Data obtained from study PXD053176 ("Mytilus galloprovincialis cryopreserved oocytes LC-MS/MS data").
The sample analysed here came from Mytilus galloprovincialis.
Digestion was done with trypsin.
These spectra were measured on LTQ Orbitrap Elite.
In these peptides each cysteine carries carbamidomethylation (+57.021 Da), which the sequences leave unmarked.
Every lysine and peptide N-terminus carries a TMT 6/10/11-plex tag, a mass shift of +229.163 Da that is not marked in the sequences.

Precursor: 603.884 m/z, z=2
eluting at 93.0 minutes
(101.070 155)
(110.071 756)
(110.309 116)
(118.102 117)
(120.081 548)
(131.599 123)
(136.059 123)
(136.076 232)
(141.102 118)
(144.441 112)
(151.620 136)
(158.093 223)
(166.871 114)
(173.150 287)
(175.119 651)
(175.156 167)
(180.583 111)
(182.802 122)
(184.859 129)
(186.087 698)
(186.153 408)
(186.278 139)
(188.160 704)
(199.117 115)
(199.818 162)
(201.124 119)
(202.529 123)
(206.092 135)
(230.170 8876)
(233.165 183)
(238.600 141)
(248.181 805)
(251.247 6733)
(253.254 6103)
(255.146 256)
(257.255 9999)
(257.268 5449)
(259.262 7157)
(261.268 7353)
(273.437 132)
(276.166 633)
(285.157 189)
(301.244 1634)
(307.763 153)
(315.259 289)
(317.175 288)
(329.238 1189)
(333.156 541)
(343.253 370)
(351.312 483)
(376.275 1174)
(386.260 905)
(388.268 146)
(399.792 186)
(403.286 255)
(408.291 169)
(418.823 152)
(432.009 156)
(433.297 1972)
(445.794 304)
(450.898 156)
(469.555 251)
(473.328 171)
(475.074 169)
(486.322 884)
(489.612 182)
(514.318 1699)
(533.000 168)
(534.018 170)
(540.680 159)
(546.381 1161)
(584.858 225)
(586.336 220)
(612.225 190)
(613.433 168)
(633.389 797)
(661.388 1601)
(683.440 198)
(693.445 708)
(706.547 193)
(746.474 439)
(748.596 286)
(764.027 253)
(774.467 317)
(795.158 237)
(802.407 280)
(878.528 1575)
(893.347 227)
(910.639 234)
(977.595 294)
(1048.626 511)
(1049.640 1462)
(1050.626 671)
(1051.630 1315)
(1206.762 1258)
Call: VGQFIGK
How sure: 50%
Next best: VGQFLGK, 50%
These differ only by I and L, which have the same mass.
Neutral mass: 1205.753 Da
Interpreted peaks (best match):
- 101.070: Q immonium
- 120.081: F immonium
- 230.170: cleaved tag
- 301.244: a1+
- 329.238: b1+
- 376.275: y1+
- 386.260: b2+
- 433.297: y2+
- 486.322: a3+
- 514.318: b3+
- 546.381: y3+
- 633.389: a4+
- 661.388: b4+
- 693.445: y4+
- 746.474: a5+
- 774.467: b5+
- 878.528: y6+
- 1206.762: precursor+